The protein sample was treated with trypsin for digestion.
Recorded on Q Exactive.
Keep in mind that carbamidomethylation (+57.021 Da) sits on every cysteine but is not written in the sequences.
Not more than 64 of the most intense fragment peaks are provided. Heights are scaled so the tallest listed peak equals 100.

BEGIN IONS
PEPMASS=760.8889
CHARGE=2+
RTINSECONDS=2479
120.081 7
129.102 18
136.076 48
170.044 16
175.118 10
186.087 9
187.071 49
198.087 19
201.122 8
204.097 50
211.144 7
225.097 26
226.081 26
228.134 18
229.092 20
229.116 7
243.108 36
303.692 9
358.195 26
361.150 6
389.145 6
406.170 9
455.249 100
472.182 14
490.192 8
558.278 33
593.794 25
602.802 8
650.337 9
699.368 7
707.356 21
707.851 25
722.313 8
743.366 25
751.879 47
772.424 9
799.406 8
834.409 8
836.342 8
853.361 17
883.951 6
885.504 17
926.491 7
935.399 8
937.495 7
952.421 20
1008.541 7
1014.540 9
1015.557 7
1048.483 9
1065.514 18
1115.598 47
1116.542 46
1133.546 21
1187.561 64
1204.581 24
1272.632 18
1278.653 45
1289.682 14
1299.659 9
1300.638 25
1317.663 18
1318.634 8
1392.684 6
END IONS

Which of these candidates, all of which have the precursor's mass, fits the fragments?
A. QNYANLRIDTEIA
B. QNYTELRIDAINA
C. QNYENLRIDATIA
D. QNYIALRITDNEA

Option B. Matches (b and y ions) = 6 for A, 13 for B, 6 for C and 5 for D.

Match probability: 99%
Fragment matches: 136.076 -> Y immonium, 186.087 -> y2-18, 187.071 -> y2-17, 201.122 -> int. ID-28, 204.097 -> y2, 225.097 -> b2-18, 226.081 -> b2-17, 228.134 -> int. IN, 229.116 -> int. ID, 243.108 -> b2, 389.145 -> b3-17, 406.170 -> b3, 490.192 -> b4-17, 558.278 -> b9-18(2+), 593.794 -> b10-18(2+), 602.802 -> b10(2+), 650.337 -> b11-18(2+), 707.356 -> b12-18(2+), 707.851 -> b12-17(2+), 751.879 -> prec-18(2+), 772.424 -> y7, 885.504 -> y8, 1014.540 -> y9, 1115.598 -> y10, 1116.542 -> b9-17, 1133.546 -> b9, 1187.561 -> b10-17, 1204.581 -> b10, 1278.653 -> y11, 1299.659 -> b11-18, 1300.638 -> b11-17, 1317.663 -> b11, 1392.684 -> y12